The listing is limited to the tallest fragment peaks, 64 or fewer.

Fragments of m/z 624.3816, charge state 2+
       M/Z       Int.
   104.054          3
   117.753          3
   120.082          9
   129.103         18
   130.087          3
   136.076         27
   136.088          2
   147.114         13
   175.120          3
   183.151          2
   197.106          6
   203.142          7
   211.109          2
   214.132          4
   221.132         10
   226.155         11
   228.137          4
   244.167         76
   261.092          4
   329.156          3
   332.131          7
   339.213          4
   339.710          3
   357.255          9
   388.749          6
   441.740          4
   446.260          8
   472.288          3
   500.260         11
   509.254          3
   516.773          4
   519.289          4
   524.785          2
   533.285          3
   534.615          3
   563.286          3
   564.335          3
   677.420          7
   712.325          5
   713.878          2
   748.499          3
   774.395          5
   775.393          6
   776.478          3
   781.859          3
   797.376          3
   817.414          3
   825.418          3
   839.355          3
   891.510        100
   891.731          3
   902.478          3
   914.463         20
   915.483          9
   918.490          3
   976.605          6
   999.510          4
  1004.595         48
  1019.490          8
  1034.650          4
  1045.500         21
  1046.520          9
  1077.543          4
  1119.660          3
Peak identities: y1-H2O (129.103), y1-NH3 (130.087), y1 (147.114), b2-NH3 (197.106), b2 (214.132), y2 (244.167), b7++ (339.213), y3 (357.255), b8++ (388.749), b9++ (446.260), y4 (472.288), b6 (564.335), b7 (677.420), b8 (776.478), b9 (891.510), a10 (976.605), b10 (1004.595), y10 (1034.650)
Assignment: GRPGPVLVDIPK
Certainty: medium
Other possibilities: GRPGPVLVDLPK, very low
Mass alone cannot separate the I and L versions.

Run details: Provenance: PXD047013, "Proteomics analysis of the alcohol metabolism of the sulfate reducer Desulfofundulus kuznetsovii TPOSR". Sample source (organism): Desulfofundulus sp. TPOSR. The sample: strain: TPOSR (DSM 110707); genome: GCF_011393055.1; material: cells; treatment: methanol (20 mM) as electron donor; time: mid-exponential phase. Enzyme used for proteolysis: trypsin. Instrument = Orbitrap Exploris 480; fragmentation = HCD.